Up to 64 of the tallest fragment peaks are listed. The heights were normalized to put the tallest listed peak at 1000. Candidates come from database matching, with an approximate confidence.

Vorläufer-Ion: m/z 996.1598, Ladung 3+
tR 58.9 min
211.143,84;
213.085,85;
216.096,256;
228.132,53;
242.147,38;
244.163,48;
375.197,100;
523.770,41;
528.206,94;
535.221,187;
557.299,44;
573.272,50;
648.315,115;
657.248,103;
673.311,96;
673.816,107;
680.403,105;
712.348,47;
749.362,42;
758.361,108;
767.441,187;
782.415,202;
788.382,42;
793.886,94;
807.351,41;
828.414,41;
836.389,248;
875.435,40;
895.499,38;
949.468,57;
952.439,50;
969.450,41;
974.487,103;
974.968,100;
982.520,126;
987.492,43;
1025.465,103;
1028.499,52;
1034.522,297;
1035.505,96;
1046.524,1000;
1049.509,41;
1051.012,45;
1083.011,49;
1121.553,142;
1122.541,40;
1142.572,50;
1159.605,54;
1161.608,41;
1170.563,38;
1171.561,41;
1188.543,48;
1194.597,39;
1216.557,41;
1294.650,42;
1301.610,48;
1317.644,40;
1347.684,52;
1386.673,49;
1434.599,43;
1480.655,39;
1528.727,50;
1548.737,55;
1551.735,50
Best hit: AHSGHM[Oxidation]GLPLGAAEIGAVLYGSQMTYNPK
Probability: 90%
Bonds covered: 12 of 28
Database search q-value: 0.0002
Protein: Transketolase (PTTT1_LOCUS46362, A0A8J9SVE5)
Residues: 37-65
Ions assigned:
211.143,84 n/a;
213.085,85 n/a;
216.096,256 n/a;
228.132,53 n/a;
242.147,38 n/a;
244.163,48 y2;
375.197,100 n/a;
523.770,41 n/a;
528.206,94 n/a;
535.221,187 n/a;
557.299,44 n/a;
573.272,50 b12++;
648.315,115 n/a;
657.248,103 n/a;
673.311,96 b14++;
673.816,107 b14++ iso1;
680.403,105 n/a;
712.348,47 n/a;
749.362,42 b16-H2O++;
758.361,108 b16++;
767.441,187 n/a;
782.415,202 n/a;
788.382,42 n/a;
793.886,94 b17++;
807.351,41 b8;
828.414,41 n/a;
836.389,248 n/a;
875.435,40 n/a;
895.499,38 n/a;
949.468,57 n/a;
952.439,50 n/a;
969.450,41 n/a;
974.487,103 n/a;
974.968,100 n/a;
982.520,126 n/a;
987.492,43 n/a;
1025.465,103 y9;
1028.499,52 n/a;
1034.522,297 n/a;
1035.505,96 n/a;
1046.524,1000 n/a;
1049.509,41 n/a;
1051.012,45 n/a;
1083.011,49 n/a;
1121.553,142 n/a;
1122.541,40 n/a;
1142.572,50 n/a;
1159.605,54 n/a;
1161.608,41 n/a;
1170.563,38 n/a;
1171.561,41 n/a;
1188.543,48 y10;
1194.597,39 n/a;
1216.557,41 b13;
1294.650,42 n/a;
1301.610,48 y11;
1317.644,40 y25++;
1347.684,52 n/a;
1386.673,49 n/a;
1434.599,43 n/a;
1480.655,39 n/a;
1528.727,50 y14;
1548.737,55 n/a;
1551.735,50 n/a
Probable second peptide in the scan: SQPIKNNLSPDWEESTLPLSTLC[Carbamidomethyl]GGNK, 3+, precursor 995.83. Ions: 216.10 b2, 375.20 y4, 535.22 y5, 836.39 y8, 949.47 y9, 982.52 b9, 1046.52 y10, 1159.61 y11, 1194.60 b11, 1347.68 y13

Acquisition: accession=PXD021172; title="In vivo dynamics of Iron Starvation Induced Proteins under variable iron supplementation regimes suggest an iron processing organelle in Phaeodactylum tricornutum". Derived from Phaeodactylum tricornutum. The sample: material: cells. The digestion used trypsin. Instrument of acquisition: Q Exactive Plus.